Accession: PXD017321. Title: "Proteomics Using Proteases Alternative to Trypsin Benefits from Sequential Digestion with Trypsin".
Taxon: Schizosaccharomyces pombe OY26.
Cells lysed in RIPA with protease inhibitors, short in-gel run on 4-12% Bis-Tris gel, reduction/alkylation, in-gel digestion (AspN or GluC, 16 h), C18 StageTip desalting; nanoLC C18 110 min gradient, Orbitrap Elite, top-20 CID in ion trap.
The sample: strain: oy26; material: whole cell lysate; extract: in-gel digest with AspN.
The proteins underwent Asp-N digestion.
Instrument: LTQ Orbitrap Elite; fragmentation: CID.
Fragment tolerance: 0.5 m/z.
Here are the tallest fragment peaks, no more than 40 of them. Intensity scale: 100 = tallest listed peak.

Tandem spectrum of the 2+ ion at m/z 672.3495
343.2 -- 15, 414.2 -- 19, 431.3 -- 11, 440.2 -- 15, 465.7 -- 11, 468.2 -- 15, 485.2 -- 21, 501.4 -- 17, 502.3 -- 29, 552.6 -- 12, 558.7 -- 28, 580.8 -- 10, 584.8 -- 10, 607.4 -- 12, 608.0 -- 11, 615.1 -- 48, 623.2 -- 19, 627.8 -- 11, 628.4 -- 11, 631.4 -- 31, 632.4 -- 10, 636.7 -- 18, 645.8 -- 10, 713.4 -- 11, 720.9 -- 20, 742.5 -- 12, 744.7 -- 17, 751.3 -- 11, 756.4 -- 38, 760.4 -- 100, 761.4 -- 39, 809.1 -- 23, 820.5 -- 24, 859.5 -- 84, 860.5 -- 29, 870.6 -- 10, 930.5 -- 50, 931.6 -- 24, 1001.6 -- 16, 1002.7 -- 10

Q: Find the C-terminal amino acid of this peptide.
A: That is alanine (A).

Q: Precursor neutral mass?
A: 1342.684 Da, from (m/z − 1.00728) × 2.

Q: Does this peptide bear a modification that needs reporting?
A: No, none.

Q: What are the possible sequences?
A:
1. DLNAAVEEARKGA [firm, 99%]

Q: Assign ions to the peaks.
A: {"343.2": "b3", "414.2": "b4", "431.3": "y4", "468.2": "b5-NH3", "485.2": "b5", "501.4": "y10^2", "502.3": "y5", "615.1": "y12^2", "631.4": "y6", "632.4": "y6 iso1", "713.4": "b7", "760.4": "y7", "761.4": "y7 iso1", "859.5": "y8", "860.5": "y8 iso1", "930.5": "y9", "931.6": "y9 iso1", "1001.6": "y10", "1002.7": "y10 iso1"}

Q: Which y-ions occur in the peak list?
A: y4, y5, y6, y7, y8, y9, y10 and y12.

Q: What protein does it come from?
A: Dihydroxyacetone kinase 1 (dak1, O13902), residues 529 to 541.